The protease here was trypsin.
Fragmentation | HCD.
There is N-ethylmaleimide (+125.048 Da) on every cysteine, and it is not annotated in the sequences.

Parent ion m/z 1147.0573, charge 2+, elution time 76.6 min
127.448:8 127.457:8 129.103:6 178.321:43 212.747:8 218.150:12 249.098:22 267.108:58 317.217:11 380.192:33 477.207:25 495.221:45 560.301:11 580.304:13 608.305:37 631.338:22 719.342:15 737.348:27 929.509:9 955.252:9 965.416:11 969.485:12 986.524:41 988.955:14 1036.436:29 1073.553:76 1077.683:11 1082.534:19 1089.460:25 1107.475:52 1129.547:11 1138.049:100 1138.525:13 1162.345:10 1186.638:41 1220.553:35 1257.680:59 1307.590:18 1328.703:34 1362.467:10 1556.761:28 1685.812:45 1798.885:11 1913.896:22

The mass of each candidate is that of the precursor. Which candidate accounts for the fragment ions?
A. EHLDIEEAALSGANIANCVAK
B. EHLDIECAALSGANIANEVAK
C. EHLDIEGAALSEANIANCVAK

B - EHLDIECAALSGANIANEVAK. Tally of matched b and y ions: 13 for A, 26 for B and 13 for C.

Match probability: 99%
Peak labels: y2 = 218.150, y3 = 317.217, y5 = 560.301, y6 = 631.338, y9 = 929.509, y10 = 986.524, y11 = 1073.553, y12 = 1186.638, y13 = 1257.680, y14 = 1328.703, y15 = 1556.761, y16 = 1685.812, y17 = 1798.885, y18 = 1913.896, y20++ = 1082.534, b2 = 267.108, b3 = 380.192, b4 = 495.221, b5 = 608.305, b6 = 737.348, b7 = 965.416, b8 = 1036.436, b9 = 1107.475, b10 = 1220.553, b11 = 1307.590, b18++ = 988.955, y1-H2O = 129.103, y10-NH3 = 969.485, b2-H2O = 249.098, b4-H2O = 477.207, b6-H2O = 719.342, b9-H2O = 1089.460, a5 = 580.304, prec-H2O++ = 1138.049, prec-NH3++ = 1138.525